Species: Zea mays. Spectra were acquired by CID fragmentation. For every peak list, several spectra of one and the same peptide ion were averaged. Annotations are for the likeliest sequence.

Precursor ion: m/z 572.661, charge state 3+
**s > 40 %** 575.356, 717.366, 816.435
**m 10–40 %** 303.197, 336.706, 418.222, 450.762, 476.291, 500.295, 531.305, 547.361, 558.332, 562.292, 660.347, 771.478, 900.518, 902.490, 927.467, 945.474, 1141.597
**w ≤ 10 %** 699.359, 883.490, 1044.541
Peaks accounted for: y3 at 303.197, b6 2+ at 336.706, y4 at 418.222, b8 2+ at 450.762, b4 at 476.291, b9 2+ at 500.295, y5 at 531.305, a5 at 547.361, b5-NH3 at 558.332, y11-H2O 2+ at 562.292, b5 at 575.356, y6 at 660.347, y7-H2O at 699.359, y7 at 717.366, b7 at 771.478, y8 at 816.435, b8-NH3 at 883.490, b8 at 900.518, y9-H2O at 927.467, y9 at 945.474, y10 at 1044.541, y11 at 1141.597
Leading candidate: KPIHVPVEVGEIN[Deamidated]GVK
Chance of being right: 0.99
Mods: deamidation on N13 | Calculated monoisotopic mass: 1714.9618 Da